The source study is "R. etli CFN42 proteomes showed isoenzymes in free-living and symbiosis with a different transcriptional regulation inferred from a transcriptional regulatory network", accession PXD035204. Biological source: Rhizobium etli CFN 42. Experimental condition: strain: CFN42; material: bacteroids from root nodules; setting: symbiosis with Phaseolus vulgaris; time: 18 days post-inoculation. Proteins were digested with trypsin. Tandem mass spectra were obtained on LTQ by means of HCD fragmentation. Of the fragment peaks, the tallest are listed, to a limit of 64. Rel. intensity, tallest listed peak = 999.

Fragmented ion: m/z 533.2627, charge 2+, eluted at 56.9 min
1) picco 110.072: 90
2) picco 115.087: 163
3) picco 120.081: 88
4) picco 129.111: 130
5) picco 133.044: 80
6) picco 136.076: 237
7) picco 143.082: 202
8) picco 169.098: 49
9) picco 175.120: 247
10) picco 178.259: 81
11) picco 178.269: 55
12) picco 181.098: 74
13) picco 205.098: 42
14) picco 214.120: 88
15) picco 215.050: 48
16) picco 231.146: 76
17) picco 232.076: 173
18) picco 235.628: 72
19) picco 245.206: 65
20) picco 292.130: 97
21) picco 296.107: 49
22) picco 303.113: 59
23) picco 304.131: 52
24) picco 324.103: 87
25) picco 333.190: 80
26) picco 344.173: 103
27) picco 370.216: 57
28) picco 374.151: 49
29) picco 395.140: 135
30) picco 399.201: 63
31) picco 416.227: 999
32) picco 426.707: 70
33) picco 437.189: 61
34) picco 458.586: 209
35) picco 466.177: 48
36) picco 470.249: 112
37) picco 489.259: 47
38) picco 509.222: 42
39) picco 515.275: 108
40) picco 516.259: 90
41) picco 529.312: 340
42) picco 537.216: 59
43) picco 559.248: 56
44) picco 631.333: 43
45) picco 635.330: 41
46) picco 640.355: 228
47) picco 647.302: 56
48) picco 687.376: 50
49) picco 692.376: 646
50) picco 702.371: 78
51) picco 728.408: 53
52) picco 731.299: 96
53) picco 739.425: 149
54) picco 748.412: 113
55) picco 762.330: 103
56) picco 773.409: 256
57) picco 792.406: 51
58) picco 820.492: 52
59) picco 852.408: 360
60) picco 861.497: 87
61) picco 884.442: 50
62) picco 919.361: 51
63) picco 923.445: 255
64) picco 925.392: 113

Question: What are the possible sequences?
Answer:
1) AAAC(cam)YIPGSR, secure

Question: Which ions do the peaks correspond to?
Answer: 175.120 = y1 +R | 416.227 = y4 +PGS | 529.312 = y5 +I | 692.376 = y6 +Y | 852.408 = y7 +C(cam) | 426.707 = y7^2+ | 923.445 = y8 +A | 143.082 = b2 +AA | 214.120 = b3 +A | 374.151 = b4 +C(cam) | 537.216 = b5 +Y | 399.201 = y4-NH3 | 115.087 = a2 | 509.222 = a5 | 232.076 = int. AC(cam) | 296.107 = int. C(cam)Y-CO | 303.113 = int. AAC(cam) | 324.103 = int. C(cam)Y | 395.140 = int. AC(cam)Y | 437.189 = int. C(cam)YI | 466.177 = int. AAC(cam)Y | 133.044 = immonium C(cam) | 136.076 = immonium Y

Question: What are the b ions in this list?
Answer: b2, b3, b4 and b5.

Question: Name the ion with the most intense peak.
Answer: Identity of m/z 416.227: y4 - the last 4 residues (PGSR), charge 1+.

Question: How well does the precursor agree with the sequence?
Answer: The theoretical m/z is 533.2609, which gives an error of +3.3 ppm.

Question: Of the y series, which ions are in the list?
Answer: y1, y4, y5, y6, y7 and y8.